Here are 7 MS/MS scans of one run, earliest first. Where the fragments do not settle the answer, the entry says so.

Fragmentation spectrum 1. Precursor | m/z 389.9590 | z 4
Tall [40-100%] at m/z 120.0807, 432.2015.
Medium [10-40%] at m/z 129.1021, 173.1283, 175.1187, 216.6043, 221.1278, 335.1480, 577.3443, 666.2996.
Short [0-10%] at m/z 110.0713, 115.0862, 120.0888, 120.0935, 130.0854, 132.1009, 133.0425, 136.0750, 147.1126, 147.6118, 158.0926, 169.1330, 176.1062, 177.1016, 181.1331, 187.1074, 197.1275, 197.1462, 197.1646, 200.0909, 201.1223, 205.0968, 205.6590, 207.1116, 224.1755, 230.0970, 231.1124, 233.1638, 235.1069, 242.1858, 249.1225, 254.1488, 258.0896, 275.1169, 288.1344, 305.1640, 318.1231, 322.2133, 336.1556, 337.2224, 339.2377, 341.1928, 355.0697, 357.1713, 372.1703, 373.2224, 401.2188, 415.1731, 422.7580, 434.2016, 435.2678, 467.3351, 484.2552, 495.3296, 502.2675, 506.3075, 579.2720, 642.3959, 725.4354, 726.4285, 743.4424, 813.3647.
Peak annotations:
immonium F: 120.0807
immonium C(cam): 133.0425
y1-NH3: 158.0926
internal PV-CO: 169.1330
y1: 175.1187
internal GF-CO: 177.1016
internal PV: 197.1275
internal GF: 205.0968
internal FS-CO: 207.1116
y3++: 216.6043
internal FT-CO: 221.1278
b2-H2O: 224.1755
internal PC[+57.0215]-CO: 230.0970
internal FT-H2O: 231.1124
internal FS: 235.1069
b2: 242.1858
internal FT: 249.1225
internal PVG: 254.1488
internal PC[+57.0215]: 258.0896
y2-NH3: 318.1231
b3-NH3: 322.2133
y2: 335.1480
internal TFS: 336.1556
b3: 339.2377
internal PVGF: 401.2188
y3-NH3: 415.1731
y3: 432.2015
a5: 467.3351
b5: 495.3296
internal PVGFT: 502.2675
y4: 579.2720
b6: 642.3959
y5: 666.2996
b7-H2O: 725.4354
b7: 743.4424
y6: 813.3647
Proposed peptide: KLPVGFTFSFPC[+57.0215]R picked at isotope +1
P(correct): 99%
Explained intensity: 72% | Backbone bonds with an ion: 10 of 12 | Protein match: Hexokinase-1 (Hk1, P17710) | Location: 203-215

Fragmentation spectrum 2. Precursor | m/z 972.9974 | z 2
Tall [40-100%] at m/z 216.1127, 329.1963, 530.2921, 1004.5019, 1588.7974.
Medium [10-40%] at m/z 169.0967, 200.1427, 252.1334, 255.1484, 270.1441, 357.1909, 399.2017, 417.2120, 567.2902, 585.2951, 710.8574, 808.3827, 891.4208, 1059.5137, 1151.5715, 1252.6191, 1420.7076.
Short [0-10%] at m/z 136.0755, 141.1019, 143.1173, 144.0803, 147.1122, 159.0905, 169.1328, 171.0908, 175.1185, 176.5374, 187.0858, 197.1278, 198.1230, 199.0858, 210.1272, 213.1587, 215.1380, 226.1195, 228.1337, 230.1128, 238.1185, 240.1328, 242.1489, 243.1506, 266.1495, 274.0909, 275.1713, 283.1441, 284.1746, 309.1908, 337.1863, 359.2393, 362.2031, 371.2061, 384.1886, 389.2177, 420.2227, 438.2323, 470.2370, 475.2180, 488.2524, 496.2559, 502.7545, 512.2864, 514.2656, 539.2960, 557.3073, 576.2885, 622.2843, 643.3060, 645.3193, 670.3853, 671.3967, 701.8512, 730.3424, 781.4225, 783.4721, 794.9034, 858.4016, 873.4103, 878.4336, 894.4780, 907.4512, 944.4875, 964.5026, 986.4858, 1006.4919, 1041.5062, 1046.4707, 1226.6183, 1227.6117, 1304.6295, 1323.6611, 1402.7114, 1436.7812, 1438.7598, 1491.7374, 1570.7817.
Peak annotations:
immonium Y: 136.0755
internal PA-CO: 141.1019
y1: 147.1122
immonium W: 159.0905
internal PA: 169.0967
internal PV-CO: 169.1328
internal PV: 197.1278
a1: 216.1127
internal APA: 240.1328
internal PAT-H2O: 252.1334
internal PAP: 266.1495
internal PAT: 270.1441
y3: 275.1713
a2: 329.1963
internal PAPA: 337.1863
b2: 357.1909
y4: 362.2031
internal PASGA: 384.1886
internal PATF: 417.2120
internal PAPAT: 438.2323
internal PVYD: 475.2180
y10++: 502.7545
y6-H2O: 512.2864
internal PATFP: 514.2656
y6: 530.2921
y11++: 576.2885
internal PVYDPA: 643.3060
y7: 645.3193
y14-H2O++: 701.8512
y14++: 710.8574
y16++: 794.9034
y8: 808.3827
y9: 907.4512
y10-H2O: 986.4858
y10: 1004.5019
y11: 1151.5715
y12: 1252.6191
y13: 1323.6611
y14: 1420.7076
y15: 1491.7374
y16-H2O: 1570.7817
y16: 1588.7974
Proposed peptide: [+57.0215]-WLPAPATFPVYDPASGAK
P(correct): 70%

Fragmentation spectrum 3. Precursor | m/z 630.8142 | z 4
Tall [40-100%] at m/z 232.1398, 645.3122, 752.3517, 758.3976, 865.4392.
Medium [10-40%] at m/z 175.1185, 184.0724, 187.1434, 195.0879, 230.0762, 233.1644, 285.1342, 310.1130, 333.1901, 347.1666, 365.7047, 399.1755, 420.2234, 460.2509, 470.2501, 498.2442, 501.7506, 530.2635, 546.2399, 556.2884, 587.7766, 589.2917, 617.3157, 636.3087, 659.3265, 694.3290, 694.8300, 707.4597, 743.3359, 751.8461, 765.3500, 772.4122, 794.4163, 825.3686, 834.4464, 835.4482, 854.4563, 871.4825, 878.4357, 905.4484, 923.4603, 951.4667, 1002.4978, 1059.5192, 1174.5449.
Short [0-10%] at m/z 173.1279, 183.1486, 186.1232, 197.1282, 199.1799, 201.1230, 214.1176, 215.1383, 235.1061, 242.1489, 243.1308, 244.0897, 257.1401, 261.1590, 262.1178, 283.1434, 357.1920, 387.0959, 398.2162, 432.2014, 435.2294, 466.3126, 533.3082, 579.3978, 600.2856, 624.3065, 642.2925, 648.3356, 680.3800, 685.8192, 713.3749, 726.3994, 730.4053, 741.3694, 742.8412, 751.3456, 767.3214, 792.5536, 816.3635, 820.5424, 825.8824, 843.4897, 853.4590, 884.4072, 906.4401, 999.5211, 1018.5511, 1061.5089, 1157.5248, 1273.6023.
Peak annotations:
y1: 175.1185
a2: 186.1232
internal GH: 195.0879
b2: 214.1176
internal N[+0.9840]N: 230.0762
y2: 232.1398
internal FI-CO: 233.1644
internal FH-CO: 257.1401
internal FI: 261.1590
internal NF: 262.1178
internal FH: 285.1342
internal DGH: 310.1130
a3: 333.1901
y3: 347.1666
internal HFI: 398.2162
internal NFH: 399.1755
internal FHF: 432.2014
y4: 460.2509
a4: 470.2501
b4: 498.2442
y8++: 501.7506
y9++: 530.2635
y10++: 587.7766
y5: 589.2917
a5: 617.3157
b10++: 624.3065
b5: 645.3122
y12-NH3++: 685.8192
y12++: 694.3290
y12++ isotope: 694.8300
a6: 730.4053
b6-NH3: 741.3694
y13-H2O++: 742.8412
y13-NH3++: 743.3359
y13++: 751.8461
y6: 752.3517
b6: 758.3976
a7: 843.4897
b7-NH3: 854.4563
y7: 865.4392
b7: 871.4825
y8: 1002.4978
b8: 1018.5511
y9: 1059.5192
y10-NH3: 1157.5248
y10: 1174.5449
y11: 1273.6023
Proposed peptide: VNFHFILFN[+0.9840]NVDGHLYELDGR
P(correct): 65%
Not ruled out: VNFHFILFNN[+0.9840]VDGHLYELDGR (prob. 35%)
Protein match: Ubiquitin carboxyl-terminal hydrolase isozyme L1 (Uchl1, Q9R0P9) | Location: 158-178

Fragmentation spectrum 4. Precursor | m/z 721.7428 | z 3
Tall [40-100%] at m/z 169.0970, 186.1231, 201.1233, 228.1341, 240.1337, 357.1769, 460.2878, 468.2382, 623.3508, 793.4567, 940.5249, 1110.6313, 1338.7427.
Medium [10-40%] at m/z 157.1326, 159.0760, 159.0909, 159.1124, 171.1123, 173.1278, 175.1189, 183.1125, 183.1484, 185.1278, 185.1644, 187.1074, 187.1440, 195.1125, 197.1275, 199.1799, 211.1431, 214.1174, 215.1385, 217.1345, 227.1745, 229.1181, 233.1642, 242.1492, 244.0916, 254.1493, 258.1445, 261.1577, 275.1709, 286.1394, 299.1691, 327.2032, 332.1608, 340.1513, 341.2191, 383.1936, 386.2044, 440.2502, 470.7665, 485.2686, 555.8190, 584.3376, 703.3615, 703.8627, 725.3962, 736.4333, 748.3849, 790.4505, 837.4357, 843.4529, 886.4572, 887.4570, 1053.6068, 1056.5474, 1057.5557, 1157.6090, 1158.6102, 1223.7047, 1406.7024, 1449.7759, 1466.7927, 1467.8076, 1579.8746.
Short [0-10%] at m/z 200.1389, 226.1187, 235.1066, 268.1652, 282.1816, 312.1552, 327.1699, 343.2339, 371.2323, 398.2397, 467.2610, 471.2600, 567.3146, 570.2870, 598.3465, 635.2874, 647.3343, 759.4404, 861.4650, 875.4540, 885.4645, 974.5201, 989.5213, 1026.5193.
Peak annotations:
internal AL-CO: 157.1326
internal SA: 159.0760
a2: 159.1124
b2-H2O: 169.0970
internal LG: 171.1123
internal AL: 185.1278
internal NV-CO: 186.1231
b2: 187.1074
y2-H2O: 200.1389
y2-NH3: 201.1233
internal NV: 214.1174
internal LN: 228.1341
internal DL: 229.1181
internal LF-CO: 233.1642
b3-H2O: 240.1337
internal LQ: 242.1492
internal QD: 244.0916
b3: 258.1445
internal LF: 261.1577
y3: 275.1709
internal DLG: 286.1394
internal ALN: 299.1691
internal LNV: 327.2032
internal VLQ: 341.2191
a4: 343.2339
internal LQD: 357.1769
b4: 371.2323
internal SALN: 386.2044
internal ALNV: 398.2397
y4: 460.2878
b5-H2O: 467.2610
b5-NH3: 468.2382
y8++: 470.7665
b5: 485.2686
y10++: 555.8190
b6-NH3: 567.3146
b6: 584.3376
y5: 623.3508
y13-NH3++: 725.3962
y6: 736.4333
y14++: 790.4505
y7: 793.4567
b9: 940.5249
b10: 1053.6068
b11: 1110.6313
b12: 1223.7047
y12: 1338.7427
y13-NH3: 1449.7759
y13: 1466.7927
y13 isotope: 1467.8076
y14: 1579.8746
Proposed peptide: VSALNVLQDLGLFGLYK[+57.0215]GAK
P(correct): 75%

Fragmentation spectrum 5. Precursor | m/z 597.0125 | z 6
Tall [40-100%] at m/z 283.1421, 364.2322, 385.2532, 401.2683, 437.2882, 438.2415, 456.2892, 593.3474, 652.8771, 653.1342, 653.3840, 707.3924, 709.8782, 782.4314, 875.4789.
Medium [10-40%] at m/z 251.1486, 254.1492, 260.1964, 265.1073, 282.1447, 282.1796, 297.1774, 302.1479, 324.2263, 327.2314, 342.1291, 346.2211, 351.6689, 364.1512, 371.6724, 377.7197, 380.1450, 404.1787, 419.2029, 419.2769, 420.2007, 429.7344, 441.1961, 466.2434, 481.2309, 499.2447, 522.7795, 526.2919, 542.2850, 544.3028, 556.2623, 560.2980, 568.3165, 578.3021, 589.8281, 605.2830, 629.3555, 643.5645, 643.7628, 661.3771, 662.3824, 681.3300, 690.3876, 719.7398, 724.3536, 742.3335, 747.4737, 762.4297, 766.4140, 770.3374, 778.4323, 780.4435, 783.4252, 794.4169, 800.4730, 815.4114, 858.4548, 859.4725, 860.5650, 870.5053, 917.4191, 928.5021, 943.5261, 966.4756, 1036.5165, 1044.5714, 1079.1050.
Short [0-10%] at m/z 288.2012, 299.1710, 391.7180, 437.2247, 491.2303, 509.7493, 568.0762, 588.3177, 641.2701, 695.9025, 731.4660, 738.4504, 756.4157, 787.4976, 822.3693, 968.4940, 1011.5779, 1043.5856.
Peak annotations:
internal PPS: 282.1447
internal APL: 282.1796
y2: 288.2012
y5++: 297.1774
internal NLA: 299.1710
internal PLI: 324.2263
b3-H2O: 346.2211
b3: 364.2322
y3: 385.2532
b7++: 391.7180
internal HPPS: 419.2029
y8-NH3++: 429.7344
y8++: 438.2415
y4: 456.2892
internal PANHA: 491.2303
y9-NH3++: 509.7493
b10++: 589.8281
y5: 593.3474
internal PPSHW: 605.2830
y17+++: 629.3555
y18+++: 662.3824
y6: 707.3924
y20+++: 719.7398
y21+++: 762.4297
y7: 778.4323
b7: 782.4314
y8-NH3: 858.4548
y8: 875.4789
y17++: 943.5261
b8: 968.4940
y19++: 1043.5856
y20++: 1079.1050
Proposed peptide: LLHPPSHWPLIKATVGLIRNLALC[+57.0215]PANHAPLR picked at isotope +1
P(correct): 99%
Explained intensity: 40% | Backbone bonds with an ion: 16 of 31 | Protein match: Catenin beta-1 (Ctnnb1, Q02248) | Location: 497-528

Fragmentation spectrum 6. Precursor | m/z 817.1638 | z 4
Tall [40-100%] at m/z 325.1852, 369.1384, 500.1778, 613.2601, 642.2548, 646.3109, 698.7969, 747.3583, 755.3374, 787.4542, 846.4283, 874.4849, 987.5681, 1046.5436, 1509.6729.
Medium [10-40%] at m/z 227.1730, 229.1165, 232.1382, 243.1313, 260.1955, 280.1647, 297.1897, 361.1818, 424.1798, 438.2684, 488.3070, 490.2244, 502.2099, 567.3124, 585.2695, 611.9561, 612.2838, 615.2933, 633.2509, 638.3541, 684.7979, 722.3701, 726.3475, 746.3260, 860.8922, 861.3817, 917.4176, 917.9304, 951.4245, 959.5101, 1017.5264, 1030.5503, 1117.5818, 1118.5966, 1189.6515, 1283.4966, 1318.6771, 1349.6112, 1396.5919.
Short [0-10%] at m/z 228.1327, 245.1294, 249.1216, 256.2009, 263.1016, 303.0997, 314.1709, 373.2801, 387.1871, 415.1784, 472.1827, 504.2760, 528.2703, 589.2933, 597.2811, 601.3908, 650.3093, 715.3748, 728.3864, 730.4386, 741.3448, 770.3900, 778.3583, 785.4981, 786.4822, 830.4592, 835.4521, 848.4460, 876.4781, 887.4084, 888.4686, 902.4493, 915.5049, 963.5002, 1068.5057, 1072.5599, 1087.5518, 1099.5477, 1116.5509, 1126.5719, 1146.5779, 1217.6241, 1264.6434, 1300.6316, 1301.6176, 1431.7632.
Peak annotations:
y2: 260.1955
internal LEA: 314.1709
internal IPN: 325.1852
y3: 373.2801
internal ISGE: 387.1871
internal GELD: 415.1784
internal IIPN: 438.2684
y4: 488.3070
internal PNILE: 567.3124
y5: 601.3908
b15+++: 611.9561
b10-H2O++: 633.2509
b10++: 642.2548
b5: 650.3093
b11++: 698.7969
y6: 730.4386
b12-H2O++: 746.3260
b12++: 755.3374
b6: 778.3583
y7: 787.4542
b14++: 860.8922
y8: 874.4849
b15++: 917.4176
y9: 987.5681
y10: 1118.5966
y11: 1189.6515
b10: 1283.4966
y12: 1318.6771
b11: 1396.5919
y13: 1431.7632
b12: 1509.6729
Proposed peptide: DHFLHQC[+57.0215]ETDIIPNILEAMISGELDILK picked at isotope +1
P(correct): 95%
Explained intensity: 42% | Backbone bonds with an ion: 18 of 27 | Protein match: Mitochondrial import inner membrane translocase subunit TIM44 (Timm44, O35857) | Location: 313-340

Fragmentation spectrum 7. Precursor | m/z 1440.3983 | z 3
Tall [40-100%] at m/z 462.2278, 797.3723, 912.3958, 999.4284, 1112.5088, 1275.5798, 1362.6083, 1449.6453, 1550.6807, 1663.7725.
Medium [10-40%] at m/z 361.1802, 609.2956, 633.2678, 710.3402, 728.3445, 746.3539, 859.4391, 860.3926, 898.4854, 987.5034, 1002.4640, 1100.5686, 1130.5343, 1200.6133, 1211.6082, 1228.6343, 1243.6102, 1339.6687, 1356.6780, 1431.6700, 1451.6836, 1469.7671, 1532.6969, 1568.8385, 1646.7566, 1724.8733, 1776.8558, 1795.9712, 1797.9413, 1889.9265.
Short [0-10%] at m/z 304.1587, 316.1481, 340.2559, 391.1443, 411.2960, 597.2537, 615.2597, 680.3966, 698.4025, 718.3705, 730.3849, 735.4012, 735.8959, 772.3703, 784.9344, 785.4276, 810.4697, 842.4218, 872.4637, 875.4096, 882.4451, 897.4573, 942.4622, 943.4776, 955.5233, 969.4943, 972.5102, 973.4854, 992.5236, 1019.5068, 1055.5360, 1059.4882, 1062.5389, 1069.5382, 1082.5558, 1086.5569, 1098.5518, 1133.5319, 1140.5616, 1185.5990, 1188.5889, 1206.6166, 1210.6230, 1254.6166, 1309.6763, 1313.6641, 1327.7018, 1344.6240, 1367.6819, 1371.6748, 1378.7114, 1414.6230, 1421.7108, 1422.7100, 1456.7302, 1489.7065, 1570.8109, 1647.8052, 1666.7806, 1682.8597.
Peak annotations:
y2: 304.1587
internal SDL: 316.1481
b3: 340.2559
y3: 361.1802
internal STSD: 391.1443
b4: 411.2960
y4: 462.2278
y5: 609.2956
b7-H2O: 680.3966
b7: 698.4025
y6: 710.3402
b8: 785.4276
y7: 797.3723
b9: 872.4637
y8: 912.3958
b10-H2O: 969.4943
b10: 987.5034
y9: 999.4284
b11-H2O: 1082.5558
b11: 1100.5686
y10: 1112.5088
b12-H2O: 1210.6230
b12-NH3: 1211.6082
b12: 1228.6343
y11: 1275.5798
b13-NH3: 1339.6687
b13: 1356.6780
y12: 1362.6083
y13: 1449.6453
b14: 1469.7671
y14-H2O: 1532.6969
y14: 1550.6807
b15: 1568.8385
y15-NH3: 1646.7566
y15: 1663.7725
b16: 1682.8597
y16: 1776.8558
b17: 1795.9712
y17: 1889.9265
Proposed peptide: LLIAGTESSDLQQIVNILESTSDLLLTSSYLSN[+0.9840]STFTGER picked at isotope +2
P(correct): 90%
Explained intensity: 70% | Backbone bonds with an ion: 29 of 39 | Protein match: Amino acid transporter heavy chain SLC3A2 (Slc3a2, P10852) | Location: 269-308

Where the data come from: This one is from Mus musculus. The protease used was trypsin. Tandem mass spectra were obtained on Q Exactive Plus by means of HCD fragmentation.